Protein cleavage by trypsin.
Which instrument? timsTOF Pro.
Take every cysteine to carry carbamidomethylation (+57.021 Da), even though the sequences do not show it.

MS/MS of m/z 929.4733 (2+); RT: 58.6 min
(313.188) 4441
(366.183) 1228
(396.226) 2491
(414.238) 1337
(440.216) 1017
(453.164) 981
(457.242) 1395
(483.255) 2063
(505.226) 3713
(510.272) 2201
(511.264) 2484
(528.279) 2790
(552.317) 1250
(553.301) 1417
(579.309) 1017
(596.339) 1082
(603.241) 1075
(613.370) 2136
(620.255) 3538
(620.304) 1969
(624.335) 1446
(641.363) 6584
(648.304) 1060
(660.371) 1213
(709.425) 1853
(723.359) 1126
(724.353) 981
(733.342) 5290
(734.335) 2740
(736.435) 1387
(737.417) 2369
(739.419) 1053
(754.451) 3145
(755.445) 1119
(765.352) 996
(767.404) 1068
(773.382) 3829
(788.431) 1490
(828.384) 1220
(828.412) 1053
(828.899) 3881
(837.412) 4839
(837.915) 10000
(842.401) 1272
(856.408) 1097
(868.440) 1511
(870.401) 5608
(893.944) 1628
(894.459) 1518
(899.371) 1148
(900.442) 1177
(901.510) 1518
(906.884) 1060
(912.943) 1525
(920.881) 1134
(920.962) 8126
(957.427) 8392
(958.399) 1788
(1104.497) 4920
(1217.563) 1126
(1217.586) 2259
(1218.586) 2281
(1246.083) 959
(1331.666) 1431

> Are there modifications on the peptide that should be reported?
No, none.

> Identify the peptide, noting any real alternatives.
AIQTNLLFSHLDDNEK, firm

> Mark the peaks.
505.226,y4
620.255,y5
733.342,y6
870.401,y7
957.427,y8
1104.497,y9
1217.586,y10
773.382,y13^2
837.412,y14^2
893.944,y15^2
313.188,b3
414.238,b4
528.279,b5
641.363,b6
754.451,b7
901.510,b8
856.408,b15^2
828.412,y14-H2O^2
828.899,y14-NH3^2
396.226,b4-H2O
510.272,b5-H2O
624.335,b6-NH3
736.435,b7-H2O
737.417,b7-NH3
613.370,a6
920.962,precursor-NH3^2
457.242,int IQTN
1218.586,y10 iso1

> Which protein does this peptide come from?
cAMP-dependent protein kinase regulatory subunit (EDS130_LOCUS33733, A0A815I0E9, Adineta ricciae), residues 151 to 166 (other genes whose proteins hold it: 4).